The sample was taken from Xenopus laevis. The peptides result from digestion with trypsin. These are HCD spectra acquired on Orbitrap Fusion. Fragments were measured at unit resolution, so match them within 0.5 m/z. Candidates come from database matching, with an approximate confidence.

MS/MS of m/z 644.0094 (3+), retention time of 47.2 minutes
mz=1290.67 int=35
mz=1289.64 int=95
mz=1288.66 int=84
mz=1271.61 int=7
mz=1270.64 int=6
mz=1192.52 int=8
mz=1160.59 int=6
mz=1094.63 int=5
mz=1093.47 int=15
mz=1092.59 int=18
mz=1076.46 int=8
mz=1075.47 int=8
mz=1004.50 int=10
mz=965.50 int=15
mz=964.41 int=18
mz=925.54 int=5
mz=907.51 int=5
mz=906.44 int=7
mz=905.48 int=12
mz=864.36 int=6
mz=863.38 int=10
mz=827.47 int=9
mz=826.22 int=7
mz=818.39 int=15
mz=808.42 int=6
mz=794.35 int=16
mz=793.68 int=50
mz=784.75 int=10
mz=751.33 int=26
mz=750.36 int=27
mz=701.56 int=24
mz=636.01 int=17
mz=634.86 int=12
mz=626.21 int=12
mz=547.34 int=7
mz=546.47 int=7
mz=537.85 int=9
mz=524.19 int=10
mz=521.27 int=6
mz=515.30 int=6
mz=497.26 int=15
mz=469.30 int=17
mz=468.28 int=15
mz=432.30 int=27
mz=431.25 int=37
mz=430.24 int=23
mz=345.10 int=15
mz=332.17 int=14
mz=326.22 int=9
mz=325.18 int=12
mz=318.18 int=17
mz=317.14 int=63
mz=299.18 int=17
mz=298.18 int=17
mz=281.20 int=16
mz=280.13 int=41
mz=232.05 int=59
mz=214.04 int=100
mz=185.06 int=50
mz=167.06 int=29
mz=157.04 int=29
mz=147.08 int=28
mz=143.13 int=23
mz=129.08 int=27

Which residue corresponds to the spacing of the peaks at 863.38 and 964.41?
Between the peaks lies a gap of 101.03, matching threonine (T), for which the residue mass is 101.05.

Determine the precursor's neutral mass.
The m/z less the proton mass (1.00728), all multiplied by 3, is 1929.006 Da.

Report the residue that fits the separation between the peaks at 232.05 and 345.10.
Delta = 113.05; match: leucine or isoleucine (L/I) (residue mass 113.08).

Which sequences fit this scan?
SSGLPSIPVQTISSEDGKK, high

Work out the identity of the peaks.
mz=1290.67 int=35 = ?
mz=1289.64 int=95 = ?
mz=1288.66 int=84 = y12
mz=1271.61 int=7 = y12-17
mz=1270.64 int=6 = y12-18
mz=1192.52 int=8 = ?
mz=1160.59 int=6 = ?
mz=1094.63 int=5 = ?
mz=1093.47 int=15 = y10 13C
mz=1092.59 int=18 = y10
mz=1076.46 int=8 = ?
mz=1075.47 int=8 = y10-17
mz=1004.50 int=10 = ?
mz=965.50 int=15 = ?
mz=964.41 int=18 = y9
mz=925.54 int=5 = ?
mz=907.51 int=5 = ?
mz=906.44 int=7 = ?
mz=905.48 int=12 = ?
mz=864.36 int=6 = y8 13C
mz=863.38 int=10 = y8
mz=827.47 int=9 = ?
mz=826.22 int=7 = ?
mz=818.39 int=15 = ?
mz=808.42 int=6 = ?
mz=794.35 int=16 = ?
mz=793.68 int=50 = y15^2+
mz=784.75 int=10 = ?
mz=751.33 int=26 = ?
mz=750.36 int=27 = y7
mz=701.56 int=24 = y13^2+
mz=636.01 int=17 = y12-18^2+
mz=634.86 int=12 = ?
mz=626.21 int=12 = ?
mz=547.34 int=7 = ?
mz=546.47 int=7 = ?
mz=537.85 int=9 = y10-18^2+
mz=524.19 int=10 = ?
mz=521.27 int=6 = ?
mz=515.30 int=6 = ?
mz=497.26 int=15 = y14^3+
mz=469.30 int=17 = ?
mz=468.28 int=15 = y13^3+
mz=432.30 int=27 = ?
mz=431.25 int=37 = ?
mz=430.24 int=23 = y4-17 or y12^3+
mz=345.10 int=15 = b4
mz=332.17 int=14 = y3
mz=326.22 int=9 = ?
mz=325.18 int=12 = ?
mz=318.18 int=17 = ?
mz=317.14 int=63 = a4
mz=299.18 int=17 = ?
mz=298.18 int=17 = ?
mz=281.20 int=16 = ?
mz=280.13 int=41 = ?
mz=232.05 int=59 = b3
mz=214.04 int=100 = b3-18
mz=185.06 int=50 = ?
mz=167.06 int=29 = ?
mz=157.04 int=29 = b2-18
mz=147.08 int=28 = y1
mz=143.13 int=23 = ?
mz=129.08 int=27 = y1-18

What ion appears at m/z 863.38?
Identity of m/z 863.38: y8 - the last 8 residues (ISSEDGKK), charge 1+.

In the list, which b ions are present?
b3 and b4.